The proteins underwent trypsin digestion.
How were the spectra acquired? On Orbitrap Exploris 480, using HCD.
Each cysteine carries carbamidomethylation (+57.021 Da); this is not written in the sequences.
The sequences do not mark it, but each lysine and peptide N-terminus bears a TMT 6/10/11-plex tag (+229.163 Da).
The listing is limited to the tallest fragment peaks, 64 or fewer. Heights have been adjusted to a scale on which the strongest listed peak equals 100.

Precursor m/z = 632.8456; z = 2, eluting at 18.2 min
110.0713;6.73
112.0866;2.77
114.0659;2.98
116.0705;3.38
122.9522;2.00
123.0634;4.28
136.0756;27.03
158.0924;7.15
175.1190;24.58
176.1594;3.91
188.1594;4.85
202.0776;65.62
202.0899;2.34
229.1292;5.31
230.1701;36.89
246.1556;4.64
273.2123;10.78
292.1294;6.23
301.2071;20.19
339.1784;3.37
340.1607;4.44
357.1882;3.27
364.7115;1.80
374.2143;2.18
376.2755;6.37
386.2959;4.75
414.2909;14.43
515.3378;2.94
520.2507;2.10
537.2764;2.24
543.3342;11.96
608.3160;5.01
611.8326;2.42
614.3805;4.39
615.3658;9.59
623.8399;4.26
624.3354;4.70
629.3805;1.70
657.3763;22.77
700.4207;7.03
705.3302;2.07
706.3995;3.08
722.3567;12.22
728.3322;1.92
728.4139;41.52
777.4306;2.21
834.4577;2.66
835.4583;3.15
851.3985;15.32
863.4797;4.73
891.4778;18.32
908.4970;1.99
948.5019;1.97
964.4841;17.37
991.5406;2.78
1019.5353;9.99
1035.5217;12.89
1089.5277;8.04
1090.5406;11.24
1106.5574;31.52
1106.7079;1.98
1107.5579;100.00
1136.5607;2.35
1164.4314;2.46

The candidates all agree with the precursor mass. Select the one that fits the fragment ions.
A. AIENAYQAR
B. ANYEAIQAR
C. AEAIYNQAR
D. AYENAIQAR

A, which is AIENAYQAR. A count of matched b and y ions gives 15 for A, 7 for B, 10 for C and 7 for D.

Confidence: 99%
Ions assigned:
- 175.1190: y1
- 246.1556: y2
- 374.2143: y3
- 537.2764: y4
- 608.3160: y5
- 722.3567: y6
- 851.3985: y7
- 964.4841: y8
- 301.2071: b1
- 414.2909: b2
- 543.3342: b3
- 657.3763: b4
- 728.4139: b5
- 891.4778: b6
- 1019.5353: b7
- 158.0924: y1-NH3
- 229.1292: y2-NH3
- 357.1882: y3-NH3
- 520.2507: y4-NH3
- 705.3302: y6-NH3
- 273.2123: a1
- 386.2959: a2
- 515.3378: a3
- 629.3805: a4
- 700.4207: a5
- 863.4797: a6
- 991.5406: a7
- 623.8399: p-H2O²⁺
- 624.3354: p-NH3²⁺
- 292.1294: internal YQ
- 112.0866: imm. R-NH3
- 136.0756: imm. Y
- 230.1701: intact tag